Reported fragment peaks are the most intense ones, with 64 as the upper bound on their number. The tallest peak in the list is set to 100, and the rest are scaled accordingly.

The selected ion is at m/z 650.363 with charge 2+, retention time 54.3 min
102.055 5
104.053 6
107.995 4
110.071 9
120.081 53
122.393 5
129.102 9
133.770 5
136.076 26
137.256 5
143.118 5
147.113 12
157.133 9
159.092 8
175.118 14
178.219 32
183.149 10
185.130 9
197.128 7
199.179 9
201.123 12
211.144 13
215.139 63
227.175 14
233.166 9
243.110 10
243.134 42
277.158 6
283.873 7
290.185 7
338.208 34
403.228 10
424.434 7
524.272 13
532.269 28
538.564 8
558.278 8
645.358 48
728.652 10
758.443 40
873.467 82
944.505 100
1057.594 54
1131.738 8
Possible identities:
1. ELLADILEEVR (confidence 99%)
Mods: none
Elemental formula: C57H98N14O20
Monoisotopic mass: 1298.7082 Da
Cleavages seen: 8 of 10
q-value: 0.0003
Specificity: one end was not made by the enzyme
Assigned peaks:
102.055 5 a1
104.053 6 ?
107.995 4 ?
110.071 9 ?
120.081 53 ?
122.393 5 ?
129.102 9 ?
133.770 5 ?
136.076 26 ?
137.256 5 ?
143.118 5 ?
147.113 12 ?
157.133 9 int. LA-28
159.092 8 ?
175.118 14 y1
178.219 32 ?
183.149 10 ?
185.130 9 int. LA
197.128 7 ?
199.179 9 int. LL-28
201.123 12 ?
211.144 13 ?
215.139 63 a2
227.175 14 int. LL
233.166 9 ?
243.110 10 ?
243.134 42 b2
277.158 6 ?
283.873 7 ?
290.185 7 ?
338.208 34 b3-18
403.228 10 y3
424.434 7 ?
524.272 13 b5-18
532.269 28 y4
538.564 8 ?
558.278 8 ?
645.358 48 y5
728.652 10 ?
758.443 40 y6
873.467 82 y7
944.505 100 y8
1057.594 54 y9
1131.738 8 ?

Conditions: Recorded for this sample: run type: standard; material: synthetic tryptic peptide pool. Mass spectrometer: Orbitrap Fusion ETD. Fragmentation method: HCD. Origin: chemical peptide synthesis.